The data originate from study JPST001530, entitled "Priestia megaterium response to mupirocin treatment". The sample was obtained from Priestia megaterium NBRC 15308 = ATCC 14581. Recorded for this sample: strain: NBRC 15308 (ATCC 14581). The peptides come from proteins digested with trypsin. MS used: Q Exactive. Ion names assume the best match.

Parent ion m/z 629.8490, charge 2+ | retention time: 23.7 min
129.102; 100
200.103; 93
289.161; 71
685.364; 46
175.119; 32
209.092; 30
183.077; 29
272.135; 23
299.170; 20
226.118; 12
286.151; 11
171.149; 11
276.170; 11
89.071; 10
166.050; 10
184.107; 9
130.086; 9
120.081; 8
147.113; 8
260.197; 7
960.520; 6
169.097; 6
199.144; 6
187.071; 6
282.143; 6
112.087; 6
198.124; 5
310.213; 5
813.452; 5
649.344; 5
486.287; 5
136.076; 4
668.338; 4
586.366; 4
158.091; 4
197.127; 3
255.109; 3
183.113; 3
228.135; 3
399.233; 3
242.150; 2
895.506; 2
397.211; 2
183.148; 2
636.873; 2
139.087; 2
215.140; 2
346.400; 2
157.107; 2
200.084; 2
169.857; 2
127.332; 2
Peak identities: y1 +R 175.119, y2 +N 289.161, y6 685.364, y7 +K 813.452, y8 +F 960.520, b2 +AQ 200.103, b3 +V 299.170, y1-H2O 157.107, y1-NH3 158.091, y2-NH3 272.135, y6-NH3 668.338, b2-NH3 183.077, b3-NH3 282.143, internal-PA 169.097, internal-QV 228.135, internal-FK 276.170, imm R-NH3 112.087, imm F 120.081
Proposed sequence: AQVFKPAIDNR
Match probability: 99%
Chemical formula: C56H91N17O16
Mass error: +0.4 ppm
Intensity explained: 56%
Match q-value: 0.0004
Source protein: Thymidine kinase (tdk, A0A0B6AAP3)
Protein positions: 39-49
Protein's organism: Priestia megaterium
Measured neutral mass: 1257.683 Da
Residues whose order the peaks leave open: A1-Q2, P6-D9